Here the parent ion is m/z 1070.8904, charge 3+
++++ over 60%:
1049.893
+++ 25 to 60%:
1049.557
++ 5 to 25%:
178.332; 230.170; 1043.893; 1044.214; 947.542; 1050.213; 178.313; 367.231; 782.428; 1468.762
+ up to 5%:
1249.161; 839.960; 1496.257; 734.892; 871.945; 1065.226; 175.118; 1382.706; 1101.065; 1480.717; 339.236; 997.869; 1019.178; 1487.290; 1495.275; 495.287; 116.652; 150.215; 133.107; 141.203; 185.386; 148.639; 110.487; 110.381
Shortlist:
1) [TMT6plex]-HQGVMVGM[Oxidation]GQK[TMT6plex]DSYVGDEAQSK[TMT6plex]R - 0.75
2) [TMT6plex]-HQGVM[Oxidation]VGMGQK[TMT6plex]DSYVGDEAQSK[TMT6plex]R - 0.15
Fragment matches, taking the likeliest candidate: 175.118 -> y(1) | 947.542 -> y(6) | 1468.762 -> y(11) | 734.892 -> y(11)(2+) | 367.231 -> b(1) | 495.287 -> b(2) | 782.428 -> b(5) | 871.945 -> b(12)(2+) | 339.236 -> a(1) | 1049.557 -> p-CH4SO(3+) | 1065.226 -> p-NH3(3+) | 230.170 -> intact tag | 1049.893 -> p-CH4SO(3+) 13C

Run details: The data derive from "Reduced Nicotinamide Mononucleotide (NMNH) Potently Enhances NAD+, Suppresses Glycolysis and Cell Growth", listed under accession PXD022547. Derived from Homo sapiens. Experimental condition: material: cultured cells. The protein sample was treated with trypsin for digestion. Instrument: Orbitrap Fusion Lumos, HCD.